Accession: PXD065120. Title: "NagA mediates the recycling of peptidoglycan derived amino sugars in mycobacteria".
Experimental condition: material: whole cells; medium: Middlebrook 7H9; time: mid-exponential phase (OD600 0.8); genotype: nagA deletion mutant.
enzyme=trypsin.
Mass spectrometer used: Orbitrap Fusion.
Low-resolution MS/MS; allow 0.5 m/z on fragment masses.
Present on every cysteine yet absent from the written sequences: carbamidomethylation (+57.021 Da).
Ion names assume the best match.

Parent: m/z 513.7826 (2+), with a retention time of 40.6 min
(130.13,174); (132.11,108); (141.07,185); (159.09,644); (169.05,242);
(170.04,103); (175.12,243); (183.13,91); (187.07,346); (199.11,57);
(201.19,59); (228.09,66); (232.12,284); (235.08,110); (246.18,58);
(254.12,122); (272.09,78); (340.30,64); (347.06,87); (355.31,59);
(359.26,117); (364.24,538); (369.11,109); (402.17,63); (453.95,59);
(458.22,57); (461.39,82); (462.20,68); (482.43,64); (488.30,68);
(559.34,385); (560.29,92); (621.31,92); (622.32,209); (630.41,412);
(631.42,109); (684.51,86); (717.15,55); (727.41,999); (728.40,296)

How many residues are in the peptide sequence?
Its length is 10 residues.

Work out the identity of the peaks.
175.12 [y1], 246.18 [y2], 359.26 [y3], 488.30 [y4], 559.34 [y5], 630.41 [y6], 727.41 [y7], 364.24 [y7++], 187.07 [b2], 228.09 [y2-H2O], 355.31 [y7-H2O++], 169.05 [b2-H2O], 159.09 [a2], 272.09 [a3], 560.29 [y5 13C], 631.42 [y6 13C], 728.40 [y7 13C]

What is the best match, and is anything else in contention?
EGIPAAELAR (0.99)

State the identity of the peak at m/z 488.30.
Ion y4 is the peak at m/z 488.30: the last 4 residues (ELAR), charge 1+.